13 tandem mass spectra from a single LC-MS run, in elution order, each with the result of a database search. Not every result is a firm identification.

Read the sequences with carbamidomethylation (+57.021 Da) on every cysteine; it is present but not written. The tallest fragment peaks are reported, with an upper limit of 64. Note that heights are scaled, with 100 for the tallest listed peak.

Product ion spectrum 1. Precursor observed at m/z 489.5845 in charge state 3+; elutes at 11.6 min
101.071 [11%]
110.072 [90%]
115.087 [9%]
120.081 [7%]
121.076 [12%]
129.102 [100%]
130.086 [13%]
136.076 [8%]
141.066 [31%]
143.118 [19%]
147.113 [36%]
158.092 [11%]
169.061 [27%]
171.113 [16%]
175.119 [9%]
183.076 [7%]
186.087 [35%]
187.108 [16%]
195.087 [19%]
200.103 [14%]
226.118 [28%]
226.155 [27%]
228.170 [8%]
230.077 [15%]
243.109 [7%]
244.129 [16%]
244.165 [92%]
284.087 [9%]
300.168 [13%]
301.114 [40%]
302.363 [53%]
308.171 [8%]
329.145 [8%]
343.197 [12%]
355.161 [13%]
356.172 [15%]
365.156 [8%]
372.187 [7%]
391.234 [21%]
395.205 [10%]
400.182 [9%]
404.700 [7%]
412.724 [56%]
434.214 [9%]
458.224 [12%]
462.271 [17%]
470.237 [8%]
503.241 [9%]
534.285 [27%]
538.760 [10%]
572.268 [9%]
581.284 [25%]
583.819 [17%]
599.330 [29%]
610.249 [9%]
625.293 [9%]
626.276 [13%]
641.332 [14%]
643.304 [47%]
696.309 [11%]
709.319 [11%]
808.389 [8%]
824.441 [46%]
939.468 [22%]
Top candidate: ANDVKDPQHAFPK, 99%
Modified residues: none
Calculated mass: 1465.7314 Da
Mass error: +0.2 ppm
Residues whose order the peaks leave open: A1-N2, P7-Q8
Assigned peaks: 101.071 -> Imm-Q; 110.072 -> Imm-H; 120.081 -> Imm-F; 129.102 -> y1-H2O; 130.086 -> y1-NH3; 147.113 -> y1; 158.092 -> a2; 169.061 -> b2-NH3; 186.087 -> b2; 226.118 -> PQ internal; 226.155 -> y2-H2O; 228.170 -> VK internal; 230.077 -> ND internal; 244.129 -> KD internal; 244.165 -> y2; 284.087 -> b3-NH3; 300.168 -> y5 2+; 301.114 -> b3; 329.145 -> NDV internal; 343.197 -> DVK internal; 356.172 -> HAF internal; 372.187 -> a4; 391.234 -> y3; 400.182 -> b4; 412.724 -> y7 2+; 434.214 -> PQHA internal; 458.224 -> DVKD internal; 462.271 -> y4; 470.237 -> y8 2+; 503.241 -> b9 2+; 534.285 -> y9 2+; 538.760 -> b10 2+; 581.284 -> PQHAF internal; 583.819 -> y10 2+; 599.330 -> y5; 625.293 -> b6-H2O; 626.276 -> b6-NH3; 641.332 -> y11 2+; 643.304 -> b6; 824.441 -> y7; 939.468 -> y8

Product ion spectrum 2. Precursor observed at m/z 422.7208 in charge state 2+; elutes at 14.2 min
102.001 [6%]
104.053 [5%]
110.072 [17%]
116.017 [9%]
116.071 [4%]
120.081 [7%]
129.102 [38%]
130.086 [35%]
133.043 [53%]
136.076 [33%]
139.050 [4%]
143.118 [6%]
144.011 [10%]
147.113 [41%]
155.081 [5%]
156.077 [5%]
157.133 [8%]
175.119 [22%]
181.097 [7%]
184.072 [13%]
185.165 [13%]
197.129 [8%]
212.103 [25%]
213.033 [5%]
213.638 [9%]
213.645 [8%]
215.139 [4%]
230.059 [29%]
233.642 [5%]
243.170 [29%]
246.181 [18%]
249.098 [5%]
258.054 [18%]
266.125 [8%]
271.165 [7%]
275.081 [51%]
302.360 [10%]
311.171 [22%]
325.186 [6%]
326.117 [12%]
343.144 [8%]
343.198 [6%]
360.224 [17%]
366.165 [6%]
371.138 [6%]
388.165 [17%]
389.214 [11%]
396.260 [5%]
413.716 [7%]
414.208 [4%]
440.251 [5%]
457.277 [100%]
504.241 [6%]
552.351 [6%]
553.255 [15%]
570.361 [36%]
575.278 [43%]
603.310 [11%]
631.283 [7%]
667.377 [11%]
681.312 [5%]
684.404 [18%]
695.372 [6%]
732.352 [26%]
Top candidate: CNLPNVK, 99%
Modified residues: only the fixed ones
Calculated mass: 843.4273 Da
Mass error: -0.3 ppm
Residues whose order the peaks leave open: none
Assigned peaks: 129.102 -> y1-H2O; 130.086 -> y1-NH3; 133.043 -> a1; 147.113 -> y1; 212.103 -> PN internal; 246.181 -> y2; 258.054 -> b2-NH3; 275.081 -> b2; 311.171 -> PNV internal; 325.186 -> NLP internal; 343.198 -> y3-NH3; 360.224 -> y3; 371.138 -> b3-NH3; 388.165 -> b3; 413.716 -> precursor-H2O 2+; 414.208 -> precursor-NH3 2+; 440.251 -> y4-NH3; 457.277 -> y4; 570.361 -> y5; 667.377 -> y6-NH3; 684.404 -> y6

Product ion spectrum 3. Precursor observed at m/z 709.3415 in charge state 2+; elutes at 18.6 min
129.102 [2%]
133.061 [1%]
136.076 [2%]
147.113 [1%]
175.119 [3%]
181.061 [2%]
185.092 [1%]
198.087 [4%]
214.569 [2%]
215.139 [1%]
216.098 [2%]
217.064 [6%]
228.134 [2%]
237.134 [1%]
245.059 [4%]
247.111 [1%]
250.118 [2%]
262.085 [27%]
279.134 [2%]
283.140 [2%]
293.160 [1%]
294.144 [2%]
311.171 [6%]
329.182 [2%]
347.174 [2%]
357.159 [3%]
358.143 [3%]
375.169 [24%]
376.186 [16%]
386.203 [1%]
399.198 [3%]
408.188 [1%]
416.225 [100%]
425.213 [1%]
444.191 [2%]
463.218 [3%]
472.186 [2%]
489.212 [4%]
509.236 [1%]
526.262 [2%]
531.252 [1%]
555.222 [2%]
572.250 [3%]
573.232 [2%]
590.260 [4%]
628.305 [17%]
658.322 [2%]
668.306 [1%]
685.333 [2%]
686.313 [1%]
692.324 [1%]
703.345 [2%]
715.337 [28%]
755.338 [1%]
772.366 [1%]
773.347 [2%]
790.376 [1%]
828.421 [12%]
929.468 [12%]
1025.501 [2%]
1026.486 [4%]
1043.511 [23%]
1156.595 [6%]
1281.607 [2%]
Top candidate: M[Oxidation]NLNTLSPDPGSR, 99%
Modified residues: oxidation on M1
Calculated mass: 1416.6667 Da
Mass error: +1.2 ppm
Residues whose order the peaks leave open: M1-N2, P10-S12
Assigned peaks: 175.119 -> y1; 185.092 -> SP internal; 198.087 -> b2-CH4SO; 215.139 -> TL internal; 216.098 -> NT internal; 228.134 -> NL internal; 245.059 -> b2-NH3; 262.085 -> b2; 311.171 -> b3-CH4SO; 329.182 -> LNT internal; 347.174 -> a3; 357.159 -> b3-H2O; 358.143 -> b3-NH3; 375.169 -> b3; 399.198 -> y4-NH3; 416.225 -> y4; 425.213 -> b4-CH4SO; 472.186 -> b4-NH3; 489.212 -> b4; 526.262 -> b5-CH4SO; 531.252 -> y5; 572.250 -> b5-H2O; 573.232 -> b5-NH3; 590.260 -> b5; 628.305 -> y6; 685.333 -> b6-H2O; 686.313 -> b6-NH3; 703.345 -> b6; 715.337 -> y7; 772.366 -> b7-H2O; 773.347 -> b7-NH3; 790.376 -> b7; 828.421 -> y8; 929.468 -> y9; 1025.501 -> y10-H2O; 1026.486 -> y10-NH3; 1043.511 -> y10; 1156.595 -> y11

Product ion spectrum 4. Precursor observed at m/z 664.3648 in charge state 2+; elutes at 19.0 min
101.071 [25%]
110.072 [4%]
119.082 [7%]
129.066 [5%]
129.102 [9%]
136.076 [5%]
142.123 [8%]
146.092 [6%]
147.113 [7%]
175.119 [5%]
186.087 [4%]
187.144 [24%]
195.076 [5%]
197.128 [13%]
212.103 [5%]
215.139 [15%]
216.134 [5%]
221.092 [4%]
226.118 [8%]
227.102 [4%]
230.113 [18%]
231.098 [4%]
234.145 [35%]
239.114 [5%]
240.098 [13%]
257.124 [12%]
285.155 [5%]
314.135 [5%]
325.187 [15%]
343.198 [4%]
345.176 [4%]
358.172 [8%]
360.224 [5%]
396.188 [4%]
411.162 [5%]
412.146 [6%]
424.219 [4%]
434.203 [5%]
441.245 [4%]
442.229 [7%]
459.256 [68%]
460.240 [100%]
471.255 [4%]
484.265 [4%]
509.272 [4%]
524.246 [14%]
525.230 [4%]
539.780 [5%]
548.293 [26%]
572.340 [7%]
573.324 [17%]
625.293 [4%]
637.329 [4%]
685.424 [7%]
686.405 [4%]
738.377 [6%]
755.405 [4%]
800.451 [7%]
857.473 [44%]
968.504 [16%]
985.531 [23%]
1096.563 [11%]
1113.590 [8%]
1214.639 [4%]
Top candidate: ITQQGNLLPQ[Deamidated]SK, 75%; else ITQQGN[Deamidated]LLPQSK, 15%; else other, 10%
Too few site-determining ions to place the modification firmly.
Assigned peaks for the first candidate: 101.071 -> Imm-Q; 129.102 -> y1-H2O; 147.113 -> y1; 186.087 -> QG internal; 187.144 -> a2; 197.128 -> b2-H2O; 212.103 -> TQ-H2O internal; 215.139 -> b2; 216.134 -> y2-H2O; 227.102 -> PQ[Deamidated] internal; 230.113 -> TQ internal; 234.145 -> y2; 257.124 -> QQ internal; 285.155 -> GNL internal; 314.135 -> PQ[Deamidated]S internal; 325.187 -> b3-H2O; 343.198 -> b3; 345.176 -> y3-H2O; 358.172 -> TQQ internal; 442.229 -> y4-H2O; 460.240 -> y4; 471.255 -> b4; 484.265 -> y9-H2O 2+; 548.293 -> y10-H2O 2+; 573.324 -> y5; 625.293 -> b6-NH3; 686.405 -> y6; 738.377 -> b7-NH3; 755.405 -> b7; 800.451 -> y7; 857.473 -> y8; 968.504 -> y9-NH3; 985.531 -> y9; 1096.563 -> y10-NH3; 1113.590 -> y10; 1214.639 -> y11

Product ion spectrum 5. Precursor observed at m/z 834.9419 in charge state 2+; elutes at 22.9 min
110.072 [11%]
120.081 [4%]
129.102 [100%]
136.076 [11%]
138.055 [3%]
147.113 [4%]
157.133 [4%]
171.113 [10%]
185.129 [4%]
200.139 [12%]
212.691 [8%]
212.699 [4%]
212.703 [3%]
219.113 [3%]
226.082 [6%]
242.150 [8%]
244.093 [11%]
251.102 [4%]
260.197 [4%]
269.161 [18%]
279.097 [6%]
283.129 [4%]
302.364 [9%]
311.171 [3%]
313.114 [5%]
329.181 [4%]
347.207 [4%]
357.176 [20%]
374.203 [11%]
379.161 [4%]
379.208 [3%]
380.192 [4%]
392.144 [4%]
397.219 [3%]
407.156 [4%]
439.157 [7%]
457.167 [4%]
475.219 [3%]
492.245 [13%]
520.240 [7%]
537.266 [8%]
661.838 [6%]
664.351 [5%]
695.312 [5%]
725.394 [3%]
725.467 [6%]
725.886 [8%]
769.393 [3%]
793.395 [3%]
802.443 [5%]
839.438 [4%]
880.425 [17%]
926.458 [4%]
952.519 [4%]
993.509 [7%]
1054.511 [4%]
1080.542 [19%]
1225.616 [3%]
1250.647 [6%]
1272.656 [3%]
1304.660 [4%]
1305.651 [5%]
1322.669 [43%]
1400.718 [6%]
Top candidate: no reliable match

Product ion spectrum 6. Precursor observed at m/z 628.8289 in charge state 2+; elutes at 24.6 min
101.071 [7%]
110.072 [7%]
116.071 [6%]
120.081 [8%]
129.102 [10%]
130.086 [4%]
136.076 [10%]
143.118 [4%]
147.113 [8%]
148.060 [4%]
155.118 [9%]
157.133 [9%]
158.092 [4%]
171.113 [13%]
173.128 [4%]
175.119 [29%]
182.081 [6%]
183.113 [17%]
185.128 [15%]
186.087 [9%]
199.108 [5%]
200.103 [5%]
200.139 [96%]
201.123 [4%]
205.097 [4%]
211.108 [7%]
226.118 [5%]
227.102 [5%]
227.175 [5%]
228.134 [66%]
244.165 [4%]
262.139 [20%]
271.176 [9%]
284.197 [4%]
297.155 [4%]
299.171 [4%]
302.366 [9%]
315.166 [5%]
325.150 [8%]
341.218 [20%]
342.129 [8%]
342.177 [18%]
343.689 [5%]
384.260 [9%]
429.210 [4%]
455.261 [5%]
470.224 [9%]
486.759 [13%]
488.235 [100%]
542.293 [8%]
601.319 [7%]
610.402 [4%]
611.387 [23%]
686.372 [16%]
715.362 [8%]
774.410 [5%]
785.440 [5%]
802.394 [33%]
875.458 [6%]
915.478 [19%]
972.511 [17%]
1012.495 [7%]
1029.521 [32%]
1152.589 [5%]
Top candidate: NLNLSNIPEDK, 99%
Modified residues: none
Calculated mass: 1255.6408 Da
Mass error: +1.9 ppm
Residues whose order the peaks leave open: N1-L2, P8-E9
Assigned peaks: 129.102 -> y1-H2O; 130.086 -> y1-NH3; 147.113 -> y1; 173.128 -> LS-CO internal; 183.113 -> LS-H2O internal; 199.108 -> PE-CO internal; 200.139 -> a2; 201.123 -> LS internal; 211.108 -> b2-NH3; 227.102 -> PE internal; 228.134 -> b2; 262.139 -> y2; 297.155 -> NLS-H2O internal; 315.166 -> NLS internal; 325.150 -> b3-NH3; 341.218 -> LNL internal; 342.129 -> PED internal; 342.177 -> b3; 429.210 -> NLSN internal; 455.261 -> b4; 470.224 -> y4-H2O; 488.235 -> y4; 542.293 -> b5; 601.319 -> y5; 715.362 -> y6; 802.394 -> y7; 915.478 -> y8; 1012.495 -> y9-NH3; 1029.521 -> y9

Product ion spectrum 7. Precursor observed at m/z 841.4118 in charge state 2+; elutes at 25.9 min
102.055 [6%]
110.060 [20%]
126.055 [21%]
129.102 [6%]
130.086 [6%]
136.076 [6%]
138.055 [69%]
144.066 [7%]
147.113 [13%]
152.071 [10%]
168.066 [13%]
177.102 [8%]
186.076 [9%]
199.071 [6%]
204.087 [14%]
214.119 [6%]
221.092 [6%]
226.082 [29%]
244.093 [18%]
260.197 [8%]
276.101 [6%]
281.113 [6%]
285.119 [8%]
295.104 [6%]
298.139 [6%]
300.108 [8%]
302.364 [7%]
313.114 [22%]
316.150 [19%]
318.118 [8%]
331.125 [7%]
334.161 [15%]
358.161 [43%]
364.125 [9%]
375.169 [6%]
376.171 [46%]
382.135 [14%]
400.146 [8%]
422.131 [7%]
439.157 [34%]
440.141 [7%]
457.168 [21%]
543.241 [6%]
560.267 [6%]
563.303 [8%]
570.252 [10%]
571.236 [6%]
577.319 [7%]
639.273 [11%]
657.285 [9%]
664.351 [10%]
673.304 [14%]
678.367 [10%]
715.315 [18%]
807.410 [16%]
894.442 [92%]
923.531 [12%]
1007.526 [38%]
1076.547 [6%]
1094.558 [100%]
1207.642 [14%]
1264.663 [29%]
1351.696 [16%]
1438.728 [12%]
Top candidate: ENSSGLSISETSTEIK, 50%; else ENSSGLSISETTSEIK, 35%; else other, 15%
Another sequence also explains some of the peaks.
Assigned peaks for the first candidate: 102.055 -> a1; 129.102 -> y1-H2O; 130.086 -> y1-NH3; 147.113 -> y1; 226.082 -> b2-H2O; 244.093 -> b2; 260.197 -> y2; 313.114 -> b3-H2O; 331.125 -> b3; 400.146 -> b4-H2O; 457.168 -> b5-H2O; 570.252 -> b6-H2O; 571.236 -> b6-NH3; 577.319 -> y5; 657.285 -> b7-H2O; 678.367 -> y6; 807.410 -> y7; 894.442 -> y8; 1007.526 -> y9; 1076.547 -> y10-H2O; 1094.558 -> y10; 1207.642 -> y11; 1264.663 -> y12; 1351.696 -> y13; 1438.728 -> y14

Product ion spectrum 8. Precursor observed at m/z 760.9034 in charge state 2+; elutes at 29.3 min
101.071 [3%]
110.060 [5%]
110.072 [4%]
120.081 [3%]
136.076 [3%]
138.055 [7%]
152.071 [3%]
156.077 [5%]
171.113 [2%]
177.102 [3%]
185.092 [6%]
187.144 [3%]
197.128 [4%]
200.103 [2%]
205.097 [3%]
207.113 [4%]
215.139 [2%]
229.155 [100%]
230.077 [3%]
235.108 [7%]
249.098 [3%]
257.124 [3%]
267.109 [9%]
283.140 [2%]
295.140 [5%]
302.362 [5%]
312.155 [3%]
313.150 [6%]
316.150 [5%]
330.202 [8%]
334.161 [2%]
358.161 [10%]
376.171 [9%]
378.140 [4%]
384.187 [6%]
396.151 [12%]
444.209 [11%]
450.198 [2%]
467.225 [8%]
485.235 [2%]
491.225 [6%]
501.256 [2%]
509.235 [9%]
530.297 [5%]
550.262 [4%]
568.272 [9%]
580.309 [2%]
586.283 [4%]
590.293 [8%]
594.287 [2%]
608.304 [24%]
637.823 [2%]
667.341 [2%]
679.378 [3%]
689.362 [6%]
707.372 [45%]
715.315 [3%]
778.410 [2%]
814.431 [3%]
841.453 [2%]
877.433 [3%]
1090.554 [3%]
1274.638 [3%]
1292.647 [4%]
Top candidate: EHEIVVPSQATTPL, 99%
Modified residues: none
Calculated mass: 1519.7882 Da
Mass error: +2.6 ppm
Residues whose order the peaks leave open: E1-H2, P7-A10, P13-L14
Assigned peaks: 101.071 -> Imm-Q; 110.072 -> Imm-H; 185.092 -> PS internal; 197.128 -> VP internal; 200.103 -> QA internal; 229.155 -> y2; 249.098 -> b2-H2O; 267.109 -> b2; 295.140 -> PSQ-H2O internal; 313.150 -> PSQ internal; 330.202 -> y3; 378.140 -> b3-H2O; 384.187 -> PSQA internal; 396.151 -> b3; 485.235 -> PSQAT internal; 491.225 -> b4-H2O; 501.256 -> b9-H2O 2+; 509.235 -> b4; 580.309 -> a5; 586.283 -> PSQATT internal; 590.293 -> b5-H2O; 608.304 -> b5; 637.823 -> b12-H2O 2+; 679.378 -> a6; 689.362 -> b6-H2O; 707.372 -> b6; 814.431 -> y8; 1090.554 -> b10; 1274.638 -> b12-H2O; 1292.647 -> b12

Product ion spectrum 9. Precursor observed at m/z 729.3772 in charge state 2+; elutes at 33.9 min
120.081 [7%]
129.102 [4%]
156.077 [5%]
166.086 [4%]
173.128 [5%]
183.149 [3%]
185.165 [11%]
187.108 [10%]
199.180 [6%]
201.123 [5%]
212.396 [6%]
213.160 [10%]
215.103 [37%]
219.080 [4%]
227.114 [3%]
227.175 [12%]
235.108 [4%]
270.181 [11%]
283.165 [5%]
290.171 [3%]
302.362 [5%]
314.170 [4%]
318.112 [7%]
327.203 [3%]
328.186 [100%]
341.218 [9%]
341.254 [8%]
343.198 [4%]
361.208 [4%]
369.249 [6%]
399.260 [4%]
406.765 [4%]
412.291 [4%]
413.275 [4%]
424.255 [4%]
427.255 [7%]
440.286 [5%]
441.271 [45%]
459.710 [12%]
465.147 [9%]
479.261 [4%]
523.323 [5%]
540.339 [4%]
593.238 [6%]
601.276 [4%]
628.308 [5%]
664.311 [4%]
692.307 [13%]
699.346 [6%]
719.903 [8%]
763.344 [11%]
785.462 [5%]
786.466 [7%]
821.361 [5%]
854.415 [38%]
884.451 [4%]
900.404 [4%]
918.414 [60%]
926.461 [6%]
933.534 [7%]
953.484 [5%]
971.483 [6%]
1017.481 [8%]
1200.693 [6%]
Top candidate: DVIIVPGYGM[Oxidation]AVAH, 99%
Modified residues: oxidation on M10
Calculated mass: 1456.7384 Da
Mass error: +1.0 ppm
Residues whose order the peaks leave open: D1-V2, G7-Y8, G9-V12
Assigned peaks: 156.077 -> y1; 185.165 -> VI-CO internal; 187.108 -> a2; 199.180 -> II-CO internal; 213.160 -> VI internal; 215.103 -> b2; 219.080 -> M[Oxidation]A internal; 227.114 -> y2; 227.175 -> II internal; 328.186 -> b3; 413.275 -> a4; 441.271 -> b4; 459.710 -> y9 2+; 540.339 -> b5; 593.238 -> PGYGM[Oxidation]A internal; 601.276 -> y6; 821.361 -> y8; 854.415 -> y9-CH4SO; 918.414 -> y9; 953.484 -> y10-CH4SO; 1017.481 -> y10

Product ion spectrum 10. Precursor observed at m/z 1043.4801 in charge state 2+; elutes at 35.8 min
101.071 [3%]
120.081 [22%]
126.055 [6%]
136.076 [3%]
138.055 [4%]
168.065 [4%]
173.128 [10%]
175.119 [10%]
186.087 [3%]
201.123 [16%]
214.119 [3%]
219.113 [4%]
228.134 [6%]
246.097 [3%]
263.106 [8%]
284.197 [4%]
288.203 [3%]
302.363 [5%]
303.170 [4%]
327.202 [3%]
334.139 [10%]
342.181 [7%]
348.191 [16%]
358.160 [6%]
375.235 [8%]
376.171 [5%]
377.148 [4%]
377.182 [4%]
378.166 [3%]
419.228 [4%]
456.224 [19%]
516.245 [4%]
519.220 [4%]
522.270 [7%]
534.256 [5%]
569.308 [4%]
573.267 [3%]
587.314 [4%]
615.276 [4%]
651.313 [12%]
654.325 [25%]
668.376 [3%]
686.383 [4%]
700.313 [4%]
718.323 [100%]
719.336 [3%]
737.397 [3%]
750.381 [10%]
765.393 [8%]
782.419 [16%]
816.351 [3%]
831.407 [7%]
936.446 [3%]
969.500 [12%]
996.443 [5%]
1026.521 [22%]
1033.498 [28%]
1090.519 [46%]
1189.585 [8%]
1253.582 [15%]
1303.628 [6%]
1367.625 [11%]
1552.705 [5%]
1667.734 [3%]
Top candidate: SLFAN[Deamidated]GQNYGPGEVEM[Oxidation]SLR, 99%
Modified residues: deamidation on N5 and oxidation on M16
Calculated mass: 2084.9473 Da
Mass error: -0.8 ppm
Residues whose order the peaks leave open: S1-L2, G6-Q7, G12-E13
Assigned peaks: 101.071 -> Imm-Q; 120.081 -> Imm-F; 136.076 -> Imm-Y; 173.128 -> a2; 175.119 -> y1; 186.087 -> GQ internal; 201.123 -> b2; 219.113 -> FA internal; 288.203 -> y2; 334.139 -> FAN[Deamidated] internal; 348.191 -> b3; 358.160 -> EVE internal; 375.235 -> y3; 419.228 -> b4; 516.245 -> b5-H2O; 522.270 -> y4; 534.256 -> b5; 573.267 -> b6-H2O; 587.314 -> y5-CH4SO; 651.313 -> y5; 686.383 -> y6-CH4SO; 719.336 -> b7; 750.381 -> y6; 816.351 -> b8-NH3; 936.446 -> y8; 969.500 -> y9-CH4SO; 996.443 -> b9; 1026.521 -> y10-CH4SO; 1033.498 -> y9; 1090.519 -> y10; 1189.585 -> y11-CH4SO; 1253.582 -> y11; 1303.628 -> y12-CH4SO; 1367.625 -> y12; 1552.705 -> y14; 1667.734 -> y15

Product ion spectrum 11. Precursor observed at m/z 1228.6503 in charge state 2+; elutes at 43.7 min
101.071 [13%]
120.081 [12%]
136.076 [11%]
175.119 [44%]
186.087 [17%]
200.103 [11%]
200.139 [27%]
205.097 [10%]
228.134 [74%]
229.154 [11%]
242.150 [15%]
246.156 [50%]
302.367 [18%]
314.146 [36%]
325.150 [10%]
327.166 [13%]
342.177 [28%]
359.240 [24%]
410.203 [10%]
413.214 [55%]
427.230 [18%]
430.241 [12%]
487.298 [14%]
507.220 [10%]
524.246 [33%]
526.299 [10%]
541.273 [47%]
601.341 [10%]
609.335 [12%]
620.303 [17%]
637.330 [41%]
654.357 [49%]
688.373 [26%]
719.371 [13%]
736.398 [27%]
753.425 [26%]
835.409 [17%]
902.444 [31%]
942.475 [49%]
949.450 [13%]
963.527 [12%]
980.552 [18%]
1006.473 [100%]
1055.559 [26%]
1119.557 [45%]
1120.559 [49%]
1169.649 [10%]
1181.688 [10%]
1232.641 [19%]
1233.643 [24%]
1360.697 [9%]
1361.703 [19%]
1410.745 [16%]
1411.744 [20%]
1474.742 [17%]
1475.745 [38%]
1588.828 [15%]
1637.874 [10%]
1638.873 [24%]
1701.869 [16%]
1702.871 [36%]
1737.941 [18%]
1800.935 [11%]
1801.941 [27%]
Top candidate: NLNAQIVNLNQIIGNM[Oxidation]SNQIAR via the M+2 peak, 95%
Modified residues: oxidation on M16
Calculated mass: 2453.2809 Da
Residues whose order the peaks leave open: N1-L2, N8-L9
Assigned peaks: 101.071 -> Imm-Q; 175.119 -> y1; 186.087 -> NA internal; 200.103 -> AQ internal; 200.139 -> a2; 228.134 -> b2; 242.150 -> QI internal; 246.156 -> y2; 314.146 -> NAQ internal; 325.150 -> b3-NH3; 342.177 -> b3; 359.240 -> y3; 413.214 -> b4; 427.230 -> LNAQ internal; 487.298 -> y4; 524.246 -> b5-NH3; 541.273 -> b5; 601.341 -> y5; 637.330 -> b6-NH3; 654.357 -> b6; 688.373 -> y6; 736.398 -> b7-NH3; 753.425 -> b7; 835.409 -> y7; 942.475 -> y9-CH4SO; 949.450 -> y8; 963.527 -> b9-NH3; 980.552 -> b9; 1006.473 -> y9; 1055.559 -> y10-CH4SO; 1119.557 -> y10; 1120.559 -> y10 iso1; 1232.641 -> y11; 1233.643 -> y11 iso1; 1360.697 -> y12; 1361.703 -> y12 iso1; 1410.745 -> y13-CH4SO; 1411.744 -> y13-CH4SO iso1; 1474.742 -> y13; 1475.745 -> y13 iso1; 1637.874 -> y15-CH4SO; 1638.873 -> y15-CH4SO iso1; 1701.869 -> y15; 1702.871 -> y15 iso1; 1800.935 -> y16; 1801.941 -> y16 iso1

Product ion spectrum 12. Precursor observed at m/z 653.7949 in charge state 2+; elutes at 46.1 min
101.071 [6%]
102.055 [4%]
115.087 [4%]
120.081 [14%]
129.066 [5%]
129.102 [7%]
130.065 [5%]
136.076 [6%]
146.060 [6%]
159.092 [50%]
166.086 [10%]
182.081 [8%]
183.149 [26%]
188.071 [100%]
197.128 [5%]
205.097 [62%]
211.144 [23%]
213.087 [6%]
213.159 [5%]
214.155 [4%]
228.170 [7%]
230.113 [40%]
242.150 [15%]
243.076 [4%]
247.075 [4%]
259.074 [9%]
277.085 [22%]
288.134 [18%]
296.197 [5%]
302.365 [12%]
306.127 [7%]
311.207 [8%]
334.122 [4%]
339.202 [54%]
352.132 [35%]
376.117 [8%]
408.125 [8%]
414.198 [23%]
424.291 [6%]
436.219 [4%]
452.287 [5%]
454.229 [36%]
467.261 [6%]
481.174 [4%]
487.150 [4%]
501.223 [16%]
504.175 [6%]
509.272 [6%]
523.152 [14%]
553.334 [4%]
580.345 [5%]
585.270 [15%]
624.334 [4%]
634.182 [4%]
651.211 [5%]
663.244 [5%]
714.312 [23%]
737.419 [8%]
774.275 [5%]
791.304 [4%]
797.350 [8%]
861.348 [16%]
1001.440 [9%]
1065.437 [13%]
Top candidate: AGIPLQDMEM[Oxidation]W, 99%
Modified residues: oxidation on M10
Calculated mass: 1305.5733 Da
Mass error: +1.5 ppm
Residues whose order the peaks leave open: A1-G2, D7-M8
Assigned peaks: 101.071 -> a2; 102.055 -> Imm-E; 129.066 -> b2; 159.092 -> Imm-W; 205.097 -> y1; 214.155 -> a3; 242.150 -> b3; 288.134 -> y2-CH4SO; 311.207 -> a4; 334.122 -> y2-H2O; 339.202 -> b4; 352.132 -> y2; 376.117 -> DME internal; 408.125 -> MEM[Oxidation] internal; 424.291 -> a5; 452.287 -> b5; 454.229 -> PLQD internal; 481.174 -> y3; 504.175 -> QDME internal; 523.152 -> DMEM[Oxidation] internal; 580.345 -> b6; 585.270 -> PLQDM internal; 663.244 -> y5-CH4SO; 714.312 -> PLQDME internal; 791.304 -> y6-CH4SO; 1001.440 -> y8-CH4SO; 1065.437 -> y8

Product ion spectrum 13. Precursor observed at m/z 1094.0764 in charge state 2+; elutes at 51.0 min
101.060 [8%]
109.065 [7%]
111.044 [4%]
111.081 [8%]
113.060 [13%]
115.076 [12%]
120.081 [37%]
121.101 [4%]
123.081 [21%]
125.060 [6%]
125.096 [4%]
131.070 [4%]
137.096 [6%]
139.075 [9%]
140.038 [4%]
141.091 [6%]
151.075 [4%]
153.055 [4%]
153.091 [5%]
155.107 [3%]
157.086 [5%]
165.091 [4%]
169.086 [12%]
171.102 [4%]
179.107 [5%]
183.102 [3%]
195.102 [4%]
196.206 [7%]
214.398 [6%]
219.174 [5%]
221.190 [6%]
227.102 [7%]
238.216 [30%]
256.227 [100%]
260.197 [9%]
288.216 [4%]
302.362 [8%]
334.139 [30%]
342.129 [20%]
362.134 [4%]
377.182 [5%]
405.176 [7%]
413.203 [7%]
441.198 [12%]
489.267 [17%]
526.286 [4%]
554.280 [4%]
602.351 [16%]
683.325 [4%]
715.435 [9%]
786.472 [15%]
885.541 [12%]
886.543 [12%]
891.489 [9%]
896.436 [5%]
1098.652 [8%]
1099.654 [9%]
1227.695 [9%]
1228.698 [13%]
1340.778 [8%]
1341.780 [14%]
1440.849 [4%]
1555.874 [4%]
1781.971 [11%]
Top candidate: ADFAPEDVLENVVALINDLK via the M+2 peak, 75%; else ADFAPEDVLEN[Deamidated]VVALINDLK via the M+1 peak, 25%
The extra dalton could be deamidation or an isotope peak.
Assigned peaks for the first candidate: 120.081 -> Imm-F; 260.197 -> y2; 334.139 -> b3; 342.129 -> PED internal; 377.182 -> a4; 405.176 -> b4; 441.198 -> PEDV internal; 489.267 -> y4; 554.280 -> PEDVL internal; 602.351 -> y5; 683.325 -> PEDVLE internal; 715.435 -> y6; 786.472 -> y7; 885.541 -> y8; 886.543 -> y8 iso1; 1098.652 -> y10; 1099.654 -> y10 iso1; 1227.695 -> y11; 1228.698 -> y11 iso1; 1340.778 -> y12; 1341.780 -> y12 iso1

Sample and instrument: Species sampled: Legionella pneumophila. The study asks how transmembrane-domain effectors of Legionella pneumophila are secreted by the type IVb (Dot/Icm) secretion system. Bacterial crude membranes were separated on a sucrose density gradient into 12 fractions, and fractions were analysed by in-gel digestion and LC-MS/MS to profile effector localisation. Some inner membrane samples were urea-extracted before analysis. Proteins were cut into peptides with trypsin. Instrument: Q Exactive; fragmentation: HCD.